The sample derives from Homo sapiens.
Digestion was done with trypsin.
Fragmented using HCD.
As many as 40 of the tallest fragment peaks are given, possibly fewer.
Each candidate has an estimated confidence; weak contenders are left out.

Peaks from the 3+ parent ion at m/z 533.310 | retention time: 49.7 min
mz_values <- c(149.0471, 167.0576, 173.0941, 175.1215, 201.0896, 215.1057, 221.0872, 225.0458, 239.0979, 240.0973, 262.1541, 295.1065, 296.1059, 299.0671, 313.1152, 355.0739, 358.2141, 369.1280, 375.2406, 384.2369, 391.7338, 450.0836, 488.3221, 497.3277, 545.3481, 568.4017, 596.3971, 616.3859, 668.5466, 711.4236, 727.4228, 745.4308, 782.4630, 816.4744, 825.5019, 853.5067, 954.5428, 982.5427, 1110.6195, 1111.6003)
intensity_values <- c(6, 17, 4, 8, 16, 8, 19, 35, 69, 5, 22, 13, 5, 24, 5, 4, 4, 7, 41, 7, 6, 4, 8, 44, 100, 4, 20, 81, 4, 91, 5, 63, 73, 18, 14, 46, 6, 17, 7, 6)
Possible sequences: {"RNLLVDAAEAGLLSR": "99%"}
Mods: none
Molecular formula: C68H120N22O22
Theoretical neutral mass: 1596.8948 Da
Protein: Synaptotagmin-11 (SYT11, Q9BT88)
Position in protein: 92-106
Protein's organism: Homo sapiens
Neutral mass: 1596.908 Da
Residues whose order the peaks leave open: R1-L3
Fragment ions: 175.1215 [y1]; 262.1541 [y2]; 375.2406 [y3]; 488.3221 [y4]; 545.3481 [y5]; 616.3859 [y6]; 745.4308 [y7]; 816.4744 [y8]; 384.2369 [b3]; 497.3277 [b4]; 596.3971 [b5]; 711.4236 [b6]; 782.4630 [b7]; 391.7338 [b7++]; 853.5067 [b8]; 982.5427 [b9]; 358.2141 [y3-NH3]; 727.4228 [y7-H2O]; 568.4017 [a5]; 825.5019 [a8]; 173.0941 [AE-CO internal]; 201.0896 [AE internal]; 215.1057 [VD internal]